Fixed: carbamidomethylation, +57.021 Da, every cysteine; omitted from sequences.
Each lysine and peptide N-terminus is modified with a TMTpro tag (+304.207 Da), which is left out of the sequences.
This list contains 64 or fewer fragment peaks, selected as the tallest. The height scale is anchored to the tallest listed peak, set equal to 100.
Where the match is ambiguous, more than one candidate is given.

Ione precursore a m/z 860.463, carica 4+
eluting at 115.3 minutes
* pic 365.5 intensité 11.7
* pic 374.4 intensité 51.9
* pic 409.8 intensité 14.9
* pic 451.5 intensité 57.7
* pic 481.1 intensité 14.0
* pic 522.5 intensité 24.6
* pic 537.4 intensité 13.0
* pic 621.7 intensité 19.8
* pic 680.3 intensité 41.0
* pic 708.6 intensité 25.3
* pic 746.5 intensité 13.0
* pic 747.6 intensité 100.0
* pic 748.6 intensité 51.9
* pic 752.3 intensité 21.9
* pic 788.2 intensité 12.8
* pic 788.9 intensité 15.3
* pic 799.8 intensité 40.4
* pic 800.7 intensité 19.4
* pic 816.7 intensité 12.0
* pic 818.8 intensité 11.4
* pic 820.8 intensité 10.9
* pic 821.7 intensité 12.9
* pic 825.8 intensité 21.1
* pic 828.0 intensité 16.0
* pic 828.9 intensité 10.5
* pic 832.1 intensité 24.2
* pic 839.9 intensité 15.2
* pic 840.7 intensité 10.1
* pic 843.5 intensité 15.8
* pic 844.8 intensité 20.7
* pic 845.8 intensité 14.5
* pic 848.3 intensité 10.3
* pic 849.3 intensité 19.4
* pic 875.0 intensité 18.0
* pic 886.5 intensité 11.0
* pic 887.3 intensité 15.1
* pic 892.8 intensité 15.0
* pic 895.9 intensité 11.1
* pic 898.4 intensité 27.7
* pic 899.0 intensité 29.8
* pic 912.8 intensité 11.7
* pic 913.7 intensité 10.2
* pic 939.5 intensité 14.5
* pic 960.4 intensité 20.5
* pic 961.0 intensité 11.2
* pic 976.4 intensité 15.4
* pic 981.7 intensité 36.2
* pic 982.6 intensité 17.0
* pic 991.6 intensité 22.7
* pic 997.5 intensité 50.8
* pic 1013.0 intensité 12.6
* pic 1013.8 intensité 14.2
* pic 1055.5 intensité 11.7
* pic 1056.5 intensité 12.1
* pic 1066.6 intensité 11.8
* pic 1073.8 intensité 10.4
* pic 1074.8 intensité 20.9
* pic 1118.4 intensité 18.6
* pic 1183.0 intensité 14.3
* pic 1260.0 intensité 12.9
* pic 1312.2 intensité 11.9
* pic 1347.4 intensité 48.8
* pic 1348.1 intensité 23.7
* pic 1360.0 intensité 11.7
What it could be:
1. LSAQGQAISVVGSLSSM(+15.99)SPLEEEAPQAK (0.90)
Modified residues: oxidation on M17
Elemental formula: C135[13C]14H250N34[15N]4O51S
Monoisotopic mass: 3437.8209 Da
Share of listed intensity explained: 33%
Bonds covered: 8 of 27
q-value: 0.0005
Taxon: Homo sapiens
Measured neutral mass: 3437.823 Da
Residues whose order the peaks leave open: L1-I8, S9-V11, G12-L14, M17-E23, P25-Q26
Interpreted peaks: 451.5: y1; 522.5: y2; 747.6: y4; 374.4: y4(2+); 818.8: y5; 912.8: y14(2+); 1073.8: b8; 680.3: b11(2+); 895.9: b16(2+); 799.8: b14-H2O(2+); 708.6: y10(2+) or b12(2+); 1013.0: b18(2+) or y16(2+); 748.6: y4+i

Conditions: The biological source of the sample is Homo sapiens. The sample: strain: Ramos; material: cells. The protease here was trypsin. The technique used to fragment the peptides was CID. MS2 resolution: low (0.5 m/z tolerance).